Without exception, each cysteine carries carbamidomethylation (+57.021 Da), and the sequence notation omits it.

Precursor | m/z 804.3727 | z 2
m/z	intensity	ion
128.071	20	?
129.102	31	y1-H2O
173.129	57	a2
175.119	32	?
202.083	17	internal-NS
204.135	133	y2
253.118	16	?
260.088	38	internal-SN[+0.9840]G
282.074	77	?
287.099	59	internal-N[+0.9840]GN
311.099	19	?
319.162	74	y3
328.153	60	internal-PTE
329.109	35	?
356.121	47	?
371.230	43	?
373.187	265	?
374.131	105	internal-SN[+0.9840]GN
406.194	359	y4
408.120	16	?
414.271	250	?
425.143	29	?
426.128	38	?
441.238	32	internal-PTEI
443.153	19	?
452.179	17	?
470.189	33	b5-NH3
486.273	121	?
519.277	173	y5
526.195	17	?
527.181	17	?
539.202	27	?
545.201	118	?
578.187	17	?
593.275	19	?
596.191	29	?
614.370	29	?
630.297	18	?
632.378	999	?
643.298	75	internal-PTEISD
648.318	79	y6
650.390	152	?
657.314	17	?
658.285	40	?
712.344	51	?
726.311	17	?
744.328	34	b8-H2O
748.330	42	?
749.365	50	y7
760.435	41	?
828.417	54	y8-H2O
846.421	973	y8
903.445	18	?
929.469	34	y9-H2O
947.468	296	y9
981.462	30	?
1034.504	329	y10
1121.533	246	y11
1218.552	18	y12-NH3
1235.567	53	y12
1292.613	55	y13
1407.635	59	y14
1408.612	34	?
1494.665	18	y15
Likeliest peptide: LSN[+0.9840]GNSSTPTEISDGK
Confidence: high
Not ruled out: -
Modified residues: deamidation on N3
Elemental formula: C64H106N18O30
Calculated mass: 1606.7322 Da
Bond coverage: 14 of 15
Source protein: Uncharacterized protein LOC113493835 (LOC113493835, A0A7E5VHI4)
Position in protein: 357-372

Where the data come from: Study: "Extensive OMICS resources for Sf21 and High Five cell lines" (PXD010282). Species in the dataset: Spodoptera frugiperda and Trichoplusia ni. Recorded for this sample: strain: High Five; material: cells; extract: tryptic peptides, high pH reversed-phase prefractionated; method: MaxQuant Andromeda peak list, HCD FTMS. Protein digestion was performed with trypsin. These are deconvoluted peaks, so an ion of higher charge, the precursor included, can appear at its 1+ m/z.